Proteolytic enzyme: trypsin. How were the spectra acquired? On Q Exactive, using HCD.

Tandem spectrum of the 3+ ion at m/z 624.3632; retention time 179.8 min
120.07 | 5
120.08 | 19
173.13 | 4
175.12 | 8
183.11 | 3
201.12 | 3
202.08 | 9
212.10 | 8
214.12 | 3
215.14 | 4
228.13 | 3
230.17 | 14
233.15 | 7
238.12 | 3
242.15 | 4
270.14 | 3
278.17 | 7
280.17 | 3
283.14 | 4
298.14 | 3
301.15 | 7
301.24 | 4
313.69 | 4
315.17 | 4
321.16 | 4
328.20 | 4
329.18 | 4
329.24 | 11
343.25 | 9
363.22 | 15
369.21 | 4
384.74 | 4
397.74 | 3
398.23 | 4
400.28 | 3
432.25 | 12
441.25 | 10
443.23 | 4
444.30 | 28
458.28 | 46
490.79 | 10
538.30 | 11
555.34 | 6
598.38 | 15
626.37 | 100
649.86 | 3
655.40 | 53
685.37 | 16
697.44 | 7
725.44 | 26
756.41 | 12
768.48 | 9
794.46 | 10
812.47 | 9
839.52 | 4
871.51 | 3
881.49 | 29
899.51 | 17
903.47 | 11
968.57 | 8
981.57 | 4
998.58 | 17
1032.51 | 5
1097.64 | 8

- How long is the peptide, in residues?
  It contains 16 residues.

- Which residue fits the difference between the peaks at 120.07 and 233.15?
  It works out to 113.08, which fits leucine or isoleucine (L/I) (residue mass 113.08).

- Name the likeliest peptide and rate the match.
  (+229.16)-VEPAVSSVVNSIQVLT 0.99

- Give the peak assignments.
  * 120.07 = y1
* 173.13 = int(SI-28)
* 183.11 = int(SI-18)
* 201.12 = int(SI)
* 202.08 = int(NS)
* 214.12 = int(VN)
* 215.14 = y2-18
* 228.13 = int(QV)
* 230.17 = whole tag
* 233.15 = y2
* 242.15 = int(IQ)
* 283.14 = int(VNS-18)
* 298.14 = int(EPA)
* 301.15 = int(VNS)
* 301.24 = a1
* 315.17 = int(NSI)
* 329.18 = int(SIQ)
* 329.24 = b1
* 443.23 = int(NSIQ)
* 458.28 = b2
* 555.34 = b3
* 598.38 = a4
* 626.37 = b4
* 697.44 = a5
* 725.44 = b5
* 794.46 = b6-18
* 812.47 = b6
* 871.51 = a7
* 881.49 = b7-18
* 899.51 = b7
* 998.58 = b8
* 1097.64 = b9

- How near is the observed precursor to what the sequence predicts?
  The deviation from the calculated m/z of 624.3611 is +3.4 ppm.

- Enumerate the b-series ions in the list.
  b1, b2, b3, b4, b5, b6, b7, b8 and b9.